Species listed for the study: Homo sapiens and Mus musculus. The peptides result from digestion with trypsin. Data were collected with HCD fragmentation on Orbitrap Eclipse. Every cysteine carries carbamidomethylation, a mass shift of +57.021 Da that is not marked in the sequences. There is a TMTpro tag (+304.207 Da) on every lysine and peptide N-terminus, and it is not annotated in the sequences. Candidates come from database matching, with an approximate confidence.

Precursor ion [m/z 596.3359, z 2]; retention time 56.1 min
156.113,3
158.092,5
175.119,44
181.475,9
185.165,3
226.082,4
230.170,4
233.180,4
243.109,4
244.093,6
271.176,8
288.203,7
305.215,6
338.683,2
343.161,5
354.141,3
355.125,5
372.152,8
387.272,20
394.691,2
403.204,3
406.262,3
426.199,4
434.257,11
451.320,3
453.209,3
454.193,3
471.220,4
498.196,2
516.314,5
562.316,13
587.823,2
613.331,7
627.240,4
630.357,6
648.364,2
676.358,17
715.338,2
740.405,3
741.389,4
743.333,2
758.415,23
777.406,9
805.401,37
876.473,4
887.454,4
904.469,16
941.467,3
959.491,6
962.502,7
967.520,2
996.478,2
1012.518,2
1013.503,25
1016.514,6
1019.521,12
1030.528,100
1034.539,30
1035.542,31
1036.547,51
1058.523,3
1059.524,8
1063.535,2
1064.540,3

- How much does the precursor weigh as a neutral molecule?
  1190.657 Da = 2 × (m/z − 1.00728).

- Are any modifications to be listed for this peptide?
  Negative.

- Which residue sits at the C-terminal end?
  Arginine, R.

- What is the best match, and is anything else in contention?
  * EQNEVIR [very strong]

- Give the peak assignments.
  175.119 (y1); 805.401 (b4); 758.415 (y6); 387.272 (y3); 676.358 (b3); 904.469 (b5); 562.316 (b2); 434.257 (b1); 777.406 (a4); 271.176 (y2-NH3); 372.152 (internal QNE); 613.331 (y5-NH3); 288.203 (y2); 305.215 (whole tag); 630.357 (y5); 516.314 (y4); 158.092 (y1-NH3); 343.161 (internal NEV); 741.389 (y6-NH3); 471.220 (internal QNEV); 876.473 (a5); 740.405 (y6-H2O); 354.141 (internal QNE-H2O); 406.262 (a1); 648.364 (a3); 587.823 (precursor-NH3++)